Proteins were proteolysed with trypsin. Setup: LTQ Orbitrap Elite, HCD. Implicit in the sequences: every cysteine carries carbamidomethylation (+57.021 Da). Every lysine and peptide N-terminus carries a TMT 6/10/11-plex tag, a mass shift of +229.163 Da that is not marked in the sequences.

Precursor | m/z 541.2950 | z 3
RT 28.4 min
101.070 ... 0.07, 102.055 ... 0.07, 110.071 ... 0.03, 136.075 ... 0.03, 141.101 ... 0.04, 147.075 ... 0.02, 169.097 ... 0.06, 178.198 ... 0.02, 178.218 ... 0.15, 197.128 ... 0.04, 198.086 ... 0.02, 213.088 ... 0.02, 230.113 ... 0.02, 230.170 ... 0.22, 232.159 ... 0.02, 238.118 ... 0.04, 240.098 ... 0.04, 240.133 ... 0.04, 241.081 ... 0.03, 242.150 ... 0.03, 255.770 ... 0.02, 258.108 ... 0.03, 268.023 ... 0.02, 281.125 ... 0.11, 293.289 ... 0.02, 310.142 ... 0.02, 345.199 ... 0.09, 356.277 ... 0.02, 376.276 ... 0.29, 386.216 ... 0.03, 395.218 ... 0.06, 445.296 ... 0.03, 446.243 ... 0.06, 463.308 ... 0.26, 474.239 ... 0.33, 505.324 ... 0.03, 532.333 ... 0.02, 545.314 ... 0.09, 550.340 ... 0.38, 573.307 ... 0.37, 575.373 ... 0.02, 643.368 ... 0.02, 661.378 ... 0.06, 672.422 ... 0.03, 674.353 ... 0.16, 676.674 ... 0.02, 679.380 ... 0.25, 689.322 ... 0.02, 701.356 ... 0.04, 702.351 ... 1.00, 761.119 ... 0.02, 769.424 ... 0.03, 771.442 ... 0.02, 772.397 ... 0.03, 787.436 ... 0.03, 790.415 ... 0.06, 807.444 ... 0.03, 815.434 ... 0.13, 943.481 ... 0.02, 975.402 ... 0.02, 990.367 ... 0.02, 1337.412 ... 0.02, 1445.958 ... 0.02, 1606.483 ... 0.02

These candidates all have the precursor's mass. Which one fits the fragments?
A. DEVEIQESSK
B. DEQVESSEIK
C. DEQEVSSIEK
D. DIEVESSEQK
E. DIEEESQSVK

(A)
Number of matched b and y ions: 12 for A, 4 for B, 4 for C, 4 for D and 2 for E.

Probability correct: 0.99
Explained peaks:
376.276 → y1+ +K
463.308 → y2+ +S
232.159 → y2++
550.340 → y3+ +S
679.380 → y4+ +E
807.444 → y5+ +Q
345.199 → b1+ +D
474.239 → b2+ +E
573.307 → b3+ +V
702.351 → b4+ +E
815.434 → b5+ +I
943.481 → b6+ +Q
445.296 → y2-H2O+
532.333 → y3-H2O+
661.378 → y4-H2O+
790.415 → y5-NH3+
395.218 → y5-H2O++
446.243 → a2+
545.314 → a3+
674.353 → a4+
787.436 → a5+
230.113 → QE-CO internal
240.098 → QE-H2O internal
242.150 → IQ internal
258.108 → QE internal
101.070 → Q immonium
102.055 → E immonium
230.170 → whole tag